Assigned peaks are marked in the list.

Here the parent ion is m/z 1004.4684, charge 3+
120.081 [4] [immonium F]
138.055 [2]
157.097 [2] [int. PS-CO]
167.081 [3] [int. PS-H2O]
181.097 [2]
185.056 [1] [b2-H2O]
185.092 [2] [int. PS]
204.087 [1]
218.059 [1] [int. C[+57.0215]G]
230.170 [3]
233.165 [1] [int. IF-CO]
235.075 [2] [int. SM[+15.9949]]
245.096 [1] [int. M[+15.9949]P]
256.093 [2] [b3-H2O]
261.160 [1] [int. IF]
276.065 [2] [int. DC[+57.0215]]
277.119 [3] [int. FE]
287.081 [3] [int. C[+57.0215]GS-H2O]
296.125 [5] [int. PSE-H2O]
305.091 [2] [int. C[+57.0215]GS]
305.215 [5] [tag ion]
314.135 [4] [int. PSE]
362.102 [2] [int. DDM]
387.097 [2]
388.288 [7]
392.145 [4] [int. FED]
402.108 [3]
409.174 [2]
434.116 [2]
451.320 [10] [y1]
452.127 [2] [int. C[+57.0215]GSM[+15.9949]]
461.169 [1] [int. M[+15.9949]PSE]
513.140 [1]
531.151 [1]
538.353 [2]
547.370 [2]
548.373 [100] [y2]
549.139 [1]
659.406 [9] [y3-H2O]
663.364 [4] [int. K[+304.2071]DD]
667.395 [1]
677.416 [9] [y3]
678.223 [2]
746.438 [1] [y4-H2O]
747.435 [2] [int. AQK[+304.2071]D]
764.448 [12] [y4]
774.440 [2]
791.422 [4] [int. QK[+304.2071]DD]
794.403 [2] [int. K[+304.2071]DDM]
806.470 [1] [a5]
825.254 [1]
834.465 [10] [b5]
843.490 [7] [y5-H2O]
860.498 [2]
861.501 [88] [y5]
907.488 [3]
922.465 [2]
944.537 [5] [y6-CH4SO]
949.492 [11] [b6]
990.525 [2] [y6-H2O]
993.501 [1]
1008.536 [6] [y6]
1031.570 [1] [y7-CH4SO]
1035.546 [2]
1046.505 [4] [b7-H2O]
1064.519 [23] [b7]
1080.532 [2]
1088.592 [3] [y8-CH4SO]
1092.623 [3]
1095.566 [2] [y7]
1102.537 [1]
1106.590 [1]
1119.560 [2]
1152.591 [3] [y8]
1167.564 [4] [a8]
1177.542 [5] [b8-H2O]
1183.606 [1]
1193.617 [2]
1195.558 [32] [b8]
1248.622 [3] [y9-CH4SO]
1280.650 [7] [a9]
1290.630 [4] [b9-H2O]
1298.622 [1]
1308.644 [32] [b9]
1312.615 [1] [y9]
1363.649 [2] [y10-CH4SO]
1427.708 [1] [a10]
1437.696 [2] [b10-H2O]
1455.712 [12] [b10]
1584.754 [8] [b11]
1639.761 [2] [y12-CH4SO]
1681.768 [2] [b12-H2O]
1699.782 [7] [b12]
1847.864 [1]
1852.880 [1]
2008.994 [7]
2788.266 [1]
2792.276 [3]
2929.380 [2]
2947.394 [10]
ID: DSAQK[+304.2071]DDMIFEDC[+57.0215]GSM[+15.9949]PSEPK[+304.2071]
ID confidence: confident
Mods: a TMTpro tag on K5, carbamidomethylation on C13, oxidation on M16 and a TMTpro tag on K21 | Elemental formula: C113[13C]14H201N27[15N]4O46S3 | Calculated monoisotopic mass: 3010.3855 Da | Precursor error: -0.7 ppm | Matched intensity: 85% | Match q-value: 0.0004 | From protein: Sodium/potassium-transporting ATPase subunit beta-1 (Atp1b1, P07340) | Taxon: Rattus norvegicus | Neutral mass: 3010.383 Da

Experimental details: Biological source: Rattus norvegicus. Conditions of this sample: material: hippocampus; time: young adult (8 weeks old at start); tmt mix: ethanol gavage and water gavage rats; fraction: 7. Peptides were generated by digestion with trypsin. Data were collected on Q Exactive HF.